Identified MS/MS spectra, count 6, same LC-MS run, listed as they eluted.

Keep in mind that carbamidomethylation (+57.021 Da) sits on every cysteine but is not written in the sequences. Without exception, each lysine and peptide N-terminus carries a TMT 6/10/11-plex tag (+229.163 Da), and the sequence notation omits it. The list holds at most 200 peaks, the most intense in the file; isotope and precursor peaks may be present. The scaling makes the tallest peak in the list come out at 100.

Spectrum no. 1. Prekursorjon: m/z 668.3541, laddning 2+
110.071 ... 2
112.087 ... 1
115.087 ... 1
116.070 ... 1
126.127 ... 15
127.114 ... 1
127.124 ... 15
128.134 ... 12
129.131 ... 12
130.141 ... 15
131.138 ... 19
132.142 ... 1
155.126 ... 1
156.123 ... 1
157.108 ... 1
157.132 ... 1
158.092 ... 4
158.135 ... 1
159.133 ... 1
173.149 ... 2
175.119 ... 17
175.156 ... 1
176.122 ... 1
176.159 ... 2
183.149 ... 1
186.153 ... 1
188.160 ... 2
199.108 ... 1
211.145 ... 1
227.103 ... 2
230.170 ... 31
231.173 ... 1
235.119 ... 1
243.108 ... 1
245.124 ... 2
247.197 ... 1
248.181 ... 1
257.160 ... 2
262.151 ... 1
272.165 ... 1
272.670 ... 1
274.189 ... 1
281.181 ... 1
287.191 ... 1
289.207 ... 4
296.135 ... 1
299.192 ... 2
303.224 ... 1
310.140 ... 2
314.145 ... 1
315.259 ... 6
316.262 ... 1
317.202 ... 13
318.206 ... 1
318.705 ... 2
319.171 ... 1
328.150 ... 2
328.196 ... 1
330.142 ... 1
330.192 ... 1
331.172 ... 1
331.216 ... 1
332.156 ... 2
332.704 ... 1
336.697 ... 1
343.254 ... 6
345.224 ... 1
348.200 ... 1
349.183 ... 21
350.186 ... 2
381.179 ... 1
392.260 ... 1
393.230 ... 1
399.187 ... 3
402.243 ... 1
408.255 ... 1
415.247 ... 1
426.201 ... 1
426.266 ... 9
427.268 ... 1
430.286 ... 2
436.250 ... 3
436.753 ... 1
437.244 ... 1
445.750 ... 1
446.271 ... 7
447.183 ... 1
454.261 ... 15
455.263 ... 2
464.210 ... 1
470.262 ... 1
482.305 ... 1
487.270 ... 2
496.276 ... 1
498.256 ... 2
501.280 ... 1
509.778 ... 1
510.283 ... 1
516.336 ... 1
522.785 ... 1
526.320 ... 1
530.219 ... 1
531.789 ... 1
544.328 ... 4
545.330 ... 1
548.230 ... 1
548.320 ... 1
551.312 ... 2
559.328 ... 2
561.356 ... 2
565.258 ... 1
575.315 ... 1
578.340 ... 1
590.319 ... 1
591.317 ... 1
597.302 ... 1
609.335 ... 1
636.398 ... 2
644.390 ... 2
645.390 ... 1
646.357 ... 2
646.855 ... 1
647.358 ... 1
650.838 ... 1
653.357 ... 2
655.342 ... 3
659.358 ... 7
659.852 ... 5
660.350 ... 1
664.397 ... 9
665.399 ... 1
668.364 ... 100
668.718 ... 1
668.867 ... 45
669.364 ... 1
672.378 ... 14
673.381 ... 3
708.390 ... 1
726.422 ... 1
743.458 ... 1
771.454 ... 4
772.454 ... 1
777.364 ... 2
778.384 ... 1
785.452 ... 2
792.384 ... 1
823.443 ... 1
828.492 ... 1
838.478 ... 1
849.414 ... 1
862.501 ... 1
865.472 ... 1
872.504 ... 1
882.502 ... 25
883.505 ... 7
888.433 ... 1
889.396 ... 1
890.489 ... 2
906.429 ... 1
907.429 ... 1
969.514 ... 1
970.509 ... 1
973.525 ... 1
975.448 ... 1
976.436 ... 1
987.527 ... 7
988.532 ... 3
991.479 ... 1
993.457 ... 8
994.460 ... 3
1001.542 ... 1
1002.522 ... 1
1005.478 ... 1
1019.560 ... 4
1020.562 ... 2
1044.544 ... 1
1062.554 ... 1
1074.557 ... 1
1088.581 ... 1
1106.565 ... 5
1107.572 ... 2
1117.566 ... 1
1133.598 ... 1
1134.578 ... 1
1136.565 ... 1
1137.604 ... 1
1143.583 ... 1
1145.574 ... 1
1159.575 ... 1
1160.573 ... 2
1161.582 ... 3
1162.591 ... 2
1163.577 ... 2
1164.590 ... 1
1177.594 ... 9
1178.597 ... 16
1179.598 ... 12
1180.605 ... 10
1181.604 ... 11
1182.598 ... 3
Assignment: ISNQVTDSSR
Certainty: 99%
Modified residues: only the fixed ones
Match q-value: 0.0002
Source protein: Disheveled-associated activator of morphogenesis 1 (Daam1, Q8BPM0)
Protein positions: 1059-1068
Precursor neutral mass: 1334.694 Da
Peak assignments:
* 112.087 = immonium R-17
* 126.127 = reporter ion
* 127.124 = reporter ion
* 128.134 = reporter ion
* 129.131 = reporter ion
* 130.141 = reporter ion
* 131.138 = reporter ion
* 132.142 = reporter ion iso1
* 157.108 = y1-18
* 158.092 = y1-17
* 175.119 = y1
* 176.122 = y1 iso1
* 230.170 = cleaved tag
* 231.173 = cleaved tag iso1
* 245.124 = y2-17
* 262.151 = y2
* 315.259 = a1
* 316.262 = a1 iso1
* 330.142 = int SNQ
* 331.172 = y3-18
* 332.156 = y3-17
* 343.254 = b1
* 349.183 = y3
* 350.186 = y3 iso1
* 430.286 = b2
* 447.183 = y4-17
* 464.210 = y4
* 516.336 = a3
* 526.320 = b3-18
* 544.328 = b3
* 545.330 = b3 iso1
* 548.230 = y5-17
* 565.258 = y5
* 743.458 = a5
* 771.454 = b5
* 772.454 = b5 iso1
* 792.384 = y7
* 872.504 = b6
* 889.396 = y8-17
* 906.429 = y8
* 907.429 = y8 iso1
* 969.514 = b7-18
* 970.509 = b7-18 iso1
* 975.448 = y9-18
* 976.436 = y9-17
* 987.527 = b7
* 988.532 = b7 iso1
* 993.457 = y9
* 994.460 = y9 iso1
* 1074.557 = b8
* 1143.583 = b9-18

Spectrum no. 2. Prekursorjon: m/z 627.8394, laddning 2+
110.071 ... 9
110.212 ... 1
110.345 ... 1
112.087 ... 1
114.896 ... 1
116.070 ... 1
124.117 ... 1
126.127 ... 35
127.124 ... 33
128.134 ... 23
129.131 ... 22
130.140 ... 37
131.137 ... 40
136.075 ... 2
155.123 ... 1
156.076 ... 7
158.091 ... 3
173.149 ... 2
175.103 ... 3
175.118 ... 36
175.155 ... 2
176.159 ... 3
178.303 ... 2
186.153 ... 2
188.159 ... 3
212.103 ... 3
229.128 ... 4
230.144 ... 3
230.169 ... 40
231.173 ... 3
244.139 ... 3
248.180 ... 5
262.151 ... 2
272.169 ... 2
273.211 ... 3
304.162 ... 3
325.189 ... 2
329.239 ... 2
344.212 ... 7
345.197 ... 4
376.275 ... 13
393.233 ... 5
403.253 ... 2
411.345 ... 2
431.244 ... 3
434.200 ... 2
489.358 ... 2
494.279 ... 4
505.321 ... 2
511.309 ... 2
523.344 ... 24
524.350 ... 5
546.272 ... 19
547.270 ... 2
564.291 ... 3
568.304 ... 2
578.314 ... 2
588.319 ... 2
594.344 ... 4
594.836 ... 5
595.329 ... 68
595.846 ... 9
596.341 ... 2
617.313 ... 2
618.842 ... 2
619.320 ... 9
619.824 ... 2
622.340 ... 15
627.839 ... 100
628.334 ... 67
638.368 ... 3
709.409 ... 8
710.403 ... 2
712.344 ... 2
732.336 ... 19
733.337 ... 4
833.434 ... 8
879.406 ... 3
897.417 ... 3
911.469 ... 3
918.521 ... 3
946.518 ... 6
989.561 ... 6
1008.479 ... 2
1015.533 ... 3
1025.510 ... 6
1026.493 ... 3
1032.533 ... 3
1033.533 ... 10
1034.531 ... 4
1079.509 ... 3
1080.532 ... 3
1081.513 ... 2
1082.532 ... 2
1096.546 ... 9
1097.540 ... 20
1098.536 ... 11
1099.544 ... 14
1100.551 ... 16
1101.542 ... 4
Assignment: NSDADFK
Certainty: 99%
Modified residues: only the fixed ones
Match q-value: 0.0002
Source protein: E3 SUMO-protein ligase NSE2 (Nsmce2, Q91VT1)
Protein positions: 115-121
Precursor neutral mass: 1253.664 Da
Peak assignments:
* 126.127 = reporter ion
* 127.124 = reporter ion
* 128.134 = reporter ion
* 129.131 = reporter ion
* 130.140 = reporter ion
* 131.137 = reporter ion
* 230.169 = cleaved tag
* 231.173 = cleaved tag iso1
* 344.212 = b1
* 376.275 = y1
* 403.253 = a2
* 431.244 = b2
* 523.344 = y2
* 524.350 = y2 iso1
* 546.272 = b3
* 617.313 = b4
* 618.842 = prec-18^2+
* 619.320 = prec-17^2+
* 619.824 = prec-17^2+ iso1
* 627.839 = prec^2+
* 638.368 = y3
* 709.409 = y4
* 732.336 = b5
* 733.337 = b5 iso1
* 879.406 = b6
* 911.469 = y6

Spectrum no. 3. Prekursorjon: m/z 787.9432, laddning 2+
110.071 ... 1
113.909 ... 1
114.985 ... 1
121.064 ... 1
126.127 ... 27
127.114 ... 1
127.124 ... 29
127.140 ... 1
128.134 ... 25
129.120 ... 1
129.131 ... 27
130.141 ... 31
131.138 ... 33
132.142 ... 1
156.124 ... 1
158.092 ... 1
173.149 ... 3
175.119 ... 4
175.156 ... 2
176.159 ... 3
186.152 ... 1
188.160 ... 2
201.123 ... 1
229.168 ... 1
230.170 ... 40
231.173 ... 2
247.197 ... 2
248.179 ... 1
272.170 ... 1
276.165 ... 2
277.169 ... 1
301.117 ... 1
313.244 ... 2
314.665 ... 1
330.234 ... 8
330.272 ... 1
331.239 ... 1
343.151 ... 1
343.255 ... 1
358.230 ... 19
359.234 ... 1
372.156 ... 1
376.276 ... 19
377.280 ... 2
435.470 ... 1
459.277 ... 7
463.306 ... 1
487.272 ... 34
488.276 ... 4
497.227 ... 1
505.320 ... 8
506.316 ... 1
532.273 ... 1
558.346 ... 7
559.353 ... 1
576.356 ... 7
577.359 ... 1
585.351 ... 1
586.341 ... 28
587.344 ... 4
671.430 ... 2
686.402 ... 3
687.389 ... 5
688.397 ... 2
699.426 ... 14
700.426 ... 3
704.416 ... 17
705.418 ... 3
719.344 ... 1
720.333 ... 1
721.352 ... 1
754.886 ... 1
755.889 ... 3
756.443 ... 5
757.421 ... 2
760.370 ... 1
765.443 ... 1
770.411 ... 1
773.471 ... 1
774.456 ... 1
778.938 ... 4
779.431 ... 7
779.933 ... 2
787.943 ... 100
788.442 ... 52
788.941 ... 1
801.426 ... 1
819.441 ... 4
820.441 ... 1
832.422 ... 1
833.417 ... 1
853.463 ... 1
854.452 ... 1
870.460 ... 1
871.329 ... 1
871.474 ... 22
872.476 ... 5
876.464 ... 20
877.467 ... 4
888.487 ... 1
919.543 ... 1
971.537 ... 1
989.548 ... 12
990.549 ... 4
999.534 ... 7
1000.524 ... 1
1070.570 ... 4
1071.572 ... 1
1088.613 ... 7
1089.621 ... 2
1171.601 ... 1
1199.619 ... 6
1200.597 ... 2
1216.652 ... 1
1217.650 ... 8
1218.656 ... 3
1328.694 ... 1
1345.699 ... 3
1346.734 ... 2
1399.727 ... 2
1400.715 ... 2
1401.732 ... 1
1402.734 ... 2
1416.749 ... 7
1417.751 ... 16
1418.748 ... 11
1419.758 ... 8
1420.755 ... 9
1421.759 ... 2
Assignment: QEVIGDQAEK
Certainty: 99%
Modified residues: only the fixed ones
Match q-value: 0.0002
Precursor neutral mass: 1573.872 Da
Peak assignments:
* 126.127 = reporter ion
* 127.124 = reporter ion
* 127.140 = reporter ion
* 128.134 = reporter ion
* 129.131 = reporter ion
* 130.141 = reporter ion
* 131.138 = reporter ion
* 132.142 = reporter ion iso1
* 230.170 = cleaved tag
* 231.173 = cleaved tag iso1
* 301.117 = int GDQ
* 330.234 = a1
* 331.239 = a1 iso1
* 358.230 = b1
* 359.234 = b1 iso1
* 376.276 = y1
* 377.280 = y1 iso1
* 459.277 = a2
* 487.272 = b2
* 488.276 = b2 iso1
* 505.320 = y2
* 558.346 = a3
* 559.353 = a3 iso1
* 576.356 = y3
* 577.359 = y3 iso1
* 586.341 = b3
* 587.344 = b3 iso1
* 671.430 = a4
* 686.402 = y4-18
* 687.389 = y4-17
* 688.397 = y4-17 iso1
* 699.426 = b4
* 700.426 = b4 iso1
* 704.416 = y4
* 705.418 = y4 iso1
* 756.443 = b5
* 778.938 = prec-18^2+
* 779.431 = prec-17^2+
* 779.933 = prec-17^2+ iso1
* 787.943 = prec^2+
* 788.442 = prec^2+ iso1
* 788.941 = prec^2+ iso2
* 801.426 = y5-18
* 819.441 = y5
* 820.441 = y5 iso1
* 853.463 = b6-18
* 854.452 = b6-17
* 871.474 = b6
* 872.476 = b6 iso1
* 876.464 = y6
* 877.467 = y6 iso1
* 971.537 = y7-18
* 989.548 = y7
* 990.549 = y7 iso1
* 999.534 = b7
* 1070.570 = b8
* 1071.572 = b8 iso1
* 1088.613 = y8
* 1089.621 = y8 iso1
* 1199.619 = b9
* 1217.650 = y9
* 1218.656 = y9 iso1

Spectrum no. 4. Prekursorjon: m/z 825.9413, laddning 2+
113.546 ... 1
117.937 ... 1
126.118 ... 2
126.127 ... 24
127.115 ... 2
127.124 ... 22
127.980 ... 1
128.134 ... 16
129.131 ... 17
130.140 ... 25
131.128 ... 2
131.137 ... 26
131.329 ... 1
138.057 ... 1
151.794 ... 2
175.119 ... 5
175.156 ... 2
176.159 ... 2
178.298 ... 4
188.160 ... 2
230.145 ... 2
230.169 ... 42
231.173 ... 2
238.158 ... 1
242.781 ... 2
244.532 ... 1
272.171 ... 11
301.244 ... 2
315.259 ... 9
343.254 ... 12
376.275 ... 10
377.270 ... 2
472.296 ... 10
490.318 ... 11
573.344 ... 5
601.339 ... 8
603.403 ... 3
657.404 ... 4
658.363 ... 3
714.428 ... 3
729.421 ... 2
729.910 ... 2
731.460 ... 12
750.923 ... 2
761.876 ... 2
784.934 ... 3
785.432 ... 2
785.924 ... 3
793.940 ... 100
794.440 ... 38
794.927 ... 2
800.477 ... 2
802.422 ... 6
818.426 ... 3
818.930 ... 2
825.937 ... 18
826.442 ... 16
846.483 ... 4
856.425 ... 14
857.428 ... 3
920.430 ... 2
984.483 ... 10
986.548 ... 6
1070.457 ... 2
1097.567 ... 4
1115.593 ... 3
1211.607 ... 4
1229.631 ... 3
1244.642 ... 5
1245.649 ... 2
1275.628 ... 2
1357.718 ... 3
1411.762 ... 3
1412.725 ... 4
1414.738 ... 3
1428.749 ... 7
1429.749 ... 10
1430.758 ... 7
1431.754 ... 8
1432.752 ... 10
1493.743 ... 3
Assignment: IEEGM(ox)DQINK
Certainty: 99%
Modified residues: oxidation on M5
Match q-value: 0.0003
Precursor neutral mass: 1649.868 Da
Peak assignments:
* 126.118 = reporter ion
* 126.127 = reporter ion
* 127.124 = reporter ion
* 128.134 = reporter ion
* 129.131 = reporter ion
* 130.140 = reporter ion
* 131.137 = reporter ion
* 230.169 = cleaved tag
* 231.173 = cleaved tag iso1
* 315.259 = a1
* 343.254 = b1
* 376.275 = y1
* 472.296 = b2
* 490.318 = y2
* 573.344 = a3
* 601.339 = b3
* 603.403 = y3
* 658.363 = b4
* 714.428 = y4-17
* 731.460 = y4
* 793.940 = prec-64^2+
* 794.440 = prec-64^2+ iso1
* 825.937 = prec^2+
* 826.442 = prec^2+ iso1
* 846.483 = y5
* 856.425 = b6-64
* 857.428 = b6-64 iso1
* 920.430 = b6
* 984.483 = b7-64
* 986.548 = y7-64
* 1097.567 = b8-64
* 1115.593 = y8-64
* 1211.607 = b9-64

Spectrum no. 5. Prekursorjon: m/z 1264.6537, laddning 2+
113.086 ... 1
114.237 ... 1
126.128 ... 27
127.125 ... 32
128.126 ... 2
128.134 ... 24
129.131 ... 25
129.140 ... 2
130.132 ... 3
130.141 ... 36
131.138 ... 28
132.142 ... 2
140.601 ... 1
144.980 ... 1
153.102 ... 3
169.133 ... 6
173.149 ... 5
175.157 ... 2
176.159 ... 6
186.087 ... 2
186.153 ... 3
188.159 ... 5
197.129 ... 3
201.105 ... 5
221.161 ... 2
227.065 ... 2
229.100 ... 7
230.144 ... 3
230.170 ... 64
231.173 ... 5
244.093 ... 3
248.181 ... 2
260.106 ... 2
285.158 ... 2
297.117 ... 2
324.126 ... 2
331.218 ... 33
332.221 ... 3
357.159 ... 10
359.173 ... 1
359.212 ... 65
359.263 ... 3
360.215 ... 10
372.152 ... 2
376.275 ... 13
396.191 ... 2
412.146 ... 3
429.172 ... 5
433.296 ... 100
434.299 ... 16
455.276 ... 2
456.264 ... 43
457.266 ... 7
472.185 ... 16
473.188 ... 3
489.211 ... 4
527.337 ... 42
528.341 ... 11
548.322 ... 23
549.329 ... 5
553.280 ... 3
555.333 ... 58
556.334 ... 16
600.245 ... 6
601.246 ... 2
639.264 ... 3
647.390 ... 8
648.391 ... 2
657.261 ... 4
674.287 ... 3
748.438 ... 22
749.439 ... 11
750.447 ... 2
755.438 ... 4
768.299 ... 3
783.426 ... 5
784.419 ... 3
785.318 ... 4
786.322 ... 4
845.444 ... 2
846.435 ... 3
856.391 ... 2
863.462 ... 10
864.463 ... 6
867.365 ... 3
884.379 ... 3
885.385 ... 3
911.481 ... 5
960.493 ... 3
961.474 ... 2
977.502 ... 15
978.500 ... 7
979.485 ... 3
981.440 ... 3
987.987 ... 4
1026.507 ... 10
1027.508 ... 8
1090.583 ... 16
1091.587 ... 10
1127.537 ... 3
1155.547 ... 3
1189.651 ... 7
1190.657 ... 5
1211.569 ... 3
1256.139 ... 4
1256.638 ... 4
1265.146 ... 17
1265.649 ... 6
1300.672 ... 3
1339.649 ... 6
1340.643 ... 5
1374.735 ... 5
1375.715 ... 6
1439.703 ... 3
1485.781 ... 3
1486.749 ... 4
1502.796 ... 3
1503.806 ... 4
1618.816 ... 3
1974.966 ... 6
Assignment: EPVPMQDQGQVLNDTVDGK
Certainty: 99%
Modified residues: only the fixed ones
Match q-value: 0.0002
Source protein: Ras GTPase-activating protein 1 (Rasa1, E9PYG6)
Protein positions: 430-448
Precursor neutral mass: 2527.293 Da
Peak assignments:
* 126.128 = reporter ion
* 127.125 = reporter ion
* 128.126 = reporter ion
* 128.134 = reporter ion
* 129.131 = reporter ion
* 129.140 = reporter ion
* 130.132 = reporter ion
* 130.141 = reporter ion
* 131.138 = reporter ion
* 132.142 = reporter ion iso1
* 169.133 = int PV-28
* 186.087 = int QG
* 197.129 = int PV
* 201.105 = int PM-28
* 229.100 = int PM
* 230.170 = cleaved tag
* 231.173 = cleaved tag iso1
* 244.093 = int QD
* 260.106 = int MQ
* 331.218 = a1
* 332.221 = a1 iso1
* 357.159 = int PMQ
* 359.212 = b1
* 360.215 = b1 iso1
* 372.152 = int QDQ
* 376.275 = y1
* 429.172 = int QDQG
* 433.296 = y2
* 434.299 = y2 iso1
* 456.264 = b2
* 457.266 = b2 iso1
* 472.185 = int PMQD
* 473.188 = int PMQD iso1
* 527.337 = a3
* 528.341 = a3 iso1
* 548.322 = y3
* 549.329 = y3 iso1
* 553.280 = int PVPMQ
* 555.333 = b3
* 556.334 = b3 iso1
* 600.245 = int PMQDQ
* 601.246 = int PMQDQ iso1
* 647.390 = y4
* 648.391 = y4 iso1
* 657.261 = int PMQDQG
* 748.438 = y5
* 749.439 = y5 iso1
* 750.447 = y5 iso2
* 783.426 = b5
* 845.444 = y6-18
* 846.435 = y6-17
* 863.462 = y6
* 864.463 = y6 iso1
* 911.481 = b6
* 960.493 = y7-17
* 977.502 = y7
* 978.500 = y7 iso1
* 1026.507 = b7
* 1027.508 = b7 iso1
* 1090.583 = y8
* 1091.587 = y8 iso1
* 1189.651 = y9
* 1190.657 = y9 iso1
* 1256.139 = prec-17^2+
* 1256.638 = prec-17^2+ iso1
* 1300.672 = y10-17
* 1339.649 = b10
* 1340.643 = b10 iso1
* 1374.735 = y11
* 1485.781 = y12-17
* 1502.796 = y12
* 1503.806 = y12 iso1

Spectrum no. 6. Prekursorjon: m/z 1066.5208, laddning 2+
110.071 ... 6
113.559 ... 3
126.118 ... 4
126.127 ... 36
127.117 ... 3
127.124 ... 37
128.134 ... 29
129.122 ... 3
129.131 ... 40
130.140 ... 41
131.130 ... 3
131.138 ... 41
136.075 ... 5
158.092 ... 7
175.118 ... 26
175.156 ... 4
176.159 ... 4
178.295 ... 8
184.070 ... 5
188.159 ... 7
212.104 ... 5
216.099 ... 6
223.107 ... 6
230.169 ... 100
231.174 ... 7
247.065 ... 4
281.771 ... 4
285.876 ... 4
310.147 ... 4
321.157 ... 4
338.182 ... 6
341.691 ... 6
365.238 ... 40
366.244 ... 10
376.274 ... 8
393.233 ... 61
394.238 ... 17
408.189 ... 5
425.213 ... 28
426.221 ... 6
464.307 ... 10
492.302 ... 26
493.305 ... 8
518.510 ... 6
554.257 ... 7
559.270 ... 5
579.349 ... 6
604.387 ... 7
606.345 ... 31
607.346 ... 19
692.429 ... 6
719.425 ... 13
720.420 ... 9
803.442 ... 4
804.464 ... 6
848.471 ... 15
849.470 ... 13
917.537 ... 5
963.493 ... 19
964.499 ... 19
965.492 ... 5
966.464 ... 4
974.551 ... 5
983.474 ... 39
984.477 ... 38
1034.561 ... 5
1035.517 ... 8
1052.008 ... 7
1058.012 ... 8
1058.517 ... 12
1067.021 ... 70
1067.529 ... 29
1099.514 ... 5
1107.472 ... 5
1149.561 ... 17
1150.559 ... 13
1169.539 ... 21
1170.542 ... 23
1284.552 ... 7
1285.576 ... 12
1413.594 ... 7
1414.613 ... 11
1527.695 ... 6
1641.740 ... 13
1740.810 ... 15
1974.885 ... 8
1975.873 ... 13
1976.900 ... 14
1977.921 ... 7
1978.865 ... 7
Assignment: YVNLEDADSQTIESYR
Certainty: 99%
Modified residues: only the fixed ones
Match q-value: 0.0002
Source protein: Dual specificity protein kinase TTK (Ttk, P35761)
Protein positions: 553-568
Precursor neutral mass: 2131.027 Da
Peak assignments:
* 126.118 = reporter ion
* 126.127 = reporter ion
* 127.124 = reporter ion
* 128.134 = reporter ion
* 129.131 = reporter ion
* 130.140 = reporter ion
* 131.138 = reporter ion
* 136.075 = immonium Y
* 158.092 = y1-17
* 175.118 = y1
* 216.099 = int SQ
* 230.169 = cleaved tag
* 231.174 = cleaved tag iso1
* 321.157 = y2-17
* 338.182 = y2
* 365.238 = a1
* 366.244 = a1 iso1
* 393.233 = b1
* 394.238 = b1 iso1
* 408.189 = y3-17
* 425.213 = y3
* 464.307 = a2
* 492.302 = b2
* 493.305 = b2 iso1
* 554.257 = y4
* 606.345 = b3
* 607.346 = b3 iso1
* 719.425 = b4
* 848.471 = b5
* 849.470 = b5 iso1
* 963.493 = b6
* 964.499 = b6 iso1
* 966.464 = y8-17
* 983.474 = y8
* 984.477 = y8 iso1
* 1058.012 = prec-17^2+
* 1058.517 = prec-17^2+ iso1
* 1149.561 = b8
* 1150.559 = b8 iso1
* 1169.539 = y10
* 1170.542 = y10 iso1
* 1284.552 = y11
* 1413.594 = y12

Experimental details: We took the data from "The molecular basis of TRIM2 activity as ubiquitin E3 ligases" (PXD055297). The study's record names Homo sapiens and Mus musculus. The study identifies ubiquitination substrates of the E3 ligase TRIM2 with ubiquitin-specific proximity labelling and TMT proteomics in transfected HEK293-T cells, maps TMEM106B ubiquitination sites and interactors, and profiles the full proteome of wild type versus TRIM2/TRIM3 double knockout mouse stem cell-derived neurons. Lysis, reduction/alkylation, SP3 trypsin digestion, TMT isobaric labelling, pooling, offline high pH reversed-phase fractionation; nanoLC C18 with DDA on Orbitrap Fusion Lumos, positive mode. Sample details: method: TMT isobaric labelling, high pH reversed-phase fractionation, nanoLC-MS/MS DDA; fraction: fraction 7. Enzyme: trypsin. Precursors were fragmented using HCD.